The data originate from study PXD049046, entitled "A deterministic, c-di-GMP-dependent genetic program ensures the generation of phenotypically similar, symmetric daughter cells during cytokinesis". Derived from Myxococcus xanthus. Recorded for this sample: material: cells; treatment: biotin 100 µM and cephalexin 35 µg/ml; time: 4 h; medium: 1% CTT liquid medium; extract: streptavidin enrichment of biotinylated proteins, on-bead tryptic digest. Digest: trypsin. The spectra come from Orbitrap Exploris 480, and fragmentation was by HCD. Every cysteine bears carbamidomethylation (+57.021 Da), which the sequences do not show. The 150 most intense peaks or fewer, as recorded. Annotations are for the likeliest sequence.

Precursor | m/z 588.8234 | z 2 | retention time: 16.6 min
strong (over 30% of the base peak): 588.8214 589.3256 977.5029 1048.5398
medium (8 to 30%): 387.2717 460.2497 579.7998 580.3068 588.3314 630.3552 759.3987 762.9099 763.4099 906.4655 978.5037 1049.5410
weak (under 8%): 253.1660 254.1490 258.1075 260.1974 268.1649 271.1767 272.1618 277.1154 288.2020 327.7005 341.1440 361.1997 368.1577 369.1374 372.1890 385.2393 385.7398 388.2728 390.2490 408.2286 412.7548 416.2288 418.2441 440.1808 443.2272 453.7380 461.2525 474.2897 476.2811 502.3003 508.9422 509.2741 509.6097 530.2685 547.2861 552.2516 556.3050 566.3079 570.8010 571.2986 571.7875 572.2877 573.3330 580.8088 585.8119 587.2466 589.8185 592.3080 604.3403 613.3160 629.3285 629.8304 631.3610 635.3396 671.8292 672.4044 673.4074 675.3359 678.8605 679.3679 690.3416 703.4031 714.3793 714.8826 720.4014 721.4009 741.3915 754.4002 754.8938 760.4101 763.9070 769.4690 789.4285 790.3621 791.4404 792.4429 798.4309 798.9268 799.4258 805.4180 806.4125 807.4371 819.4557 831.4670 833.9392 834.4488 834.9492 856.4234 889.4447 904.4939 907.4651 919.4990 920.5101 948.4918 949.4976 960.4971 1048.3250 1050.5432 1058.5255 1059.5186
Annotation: 288.2020 y2+, 387.2717 y3+, 502.3003 y4+, 630.3552 y5+, 759.3987 y6+, 906.4655 y7+, 453.7380 y7++, 977.5029 y8+, 1048.5398 y9+, 271.1767 b3+, 418.2441 b4+, 547.2861 b5+, 889.4447 b8+, 741.3915 y6-H2O+, 253.1660 b3-H2O+, 254.1490 b3-NH3+, 390.2490 a4+, 580.3068 precursor-NH3++, 588.8214 precursor++, 258.1075 int. EQ, 277.1154 int. FE, 388.2728 y3+ iso1, 580.8088 precursor-NH3++ iso1, 589.3256 precursor++ iso1, 631.3610 y5+ iso1, 907.4651 y7+ iso1, 978.5037 y8+ iso1, 1049.5410 y9+ iso1, 1050.5432 y9+ iso2
Candidates, best first: {"KAAFEQDVLR": "confident, 99%"}
Chemical formula: C52H85N15O16
Mass error: +2.0 ppm
Bonds covered: 8 of 9
Measured neutral mass: 1175.632 Da